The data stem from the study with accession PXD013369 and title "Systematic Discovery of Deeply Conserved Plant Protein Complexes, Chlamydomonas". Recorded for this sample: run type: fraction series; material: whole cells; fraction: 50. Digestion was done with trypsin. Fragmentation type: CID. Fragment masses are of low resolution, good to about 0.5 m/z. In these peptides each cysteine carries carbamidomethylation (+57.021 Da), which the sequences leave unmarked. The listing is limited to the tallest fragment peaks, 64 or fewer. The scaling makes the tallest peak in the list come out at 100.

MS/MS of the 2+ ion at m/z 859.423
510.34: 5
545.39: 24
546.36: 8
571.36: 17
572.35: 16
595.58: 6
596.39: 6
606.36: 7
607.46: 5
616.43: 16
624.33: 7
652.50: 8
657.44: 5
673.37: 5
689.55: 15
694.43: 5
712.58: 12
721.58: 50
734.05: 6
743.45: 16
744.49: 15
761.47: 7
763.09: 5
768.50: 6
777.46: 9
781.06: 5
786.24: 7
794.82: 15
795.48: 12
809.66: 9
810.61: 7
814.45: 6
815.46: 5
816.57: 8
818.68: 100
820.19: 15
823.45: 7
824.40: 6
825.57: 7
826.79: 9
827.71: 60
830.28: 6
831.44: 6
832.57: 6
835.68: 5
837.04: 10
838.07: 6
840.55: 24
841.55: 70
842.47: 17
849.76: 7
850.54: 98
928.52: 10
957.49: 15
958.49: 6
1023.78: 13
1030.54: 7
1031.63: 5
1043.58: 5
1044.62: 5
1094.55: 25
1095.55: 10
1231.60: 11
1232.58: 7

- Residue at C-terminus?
  Lysine, i.e. K.

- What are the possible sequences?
  EFPIHHSNVM[Oxidation]LYSK [almost certain]

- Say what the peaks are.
  510.34: y(4)
606.36: b(5)-H2O
616.43: y(10)(2+)
624.33: b(5)
657.44: y(5)
721.58: y(12)(2+)
743.45: b(6)-H2O
761.47: b(6)
794.82: y(13)(2+)
830.28: b(7)-H2O
850.54: parent-H2O(2+)
957.49: y(8)
958.49: y(8) M+1
1043.58: b(9)-H2O
1094.55: y(9)
1095.55: y(9) M+1
1231.60: y(10)
1232.58: y(10) M+1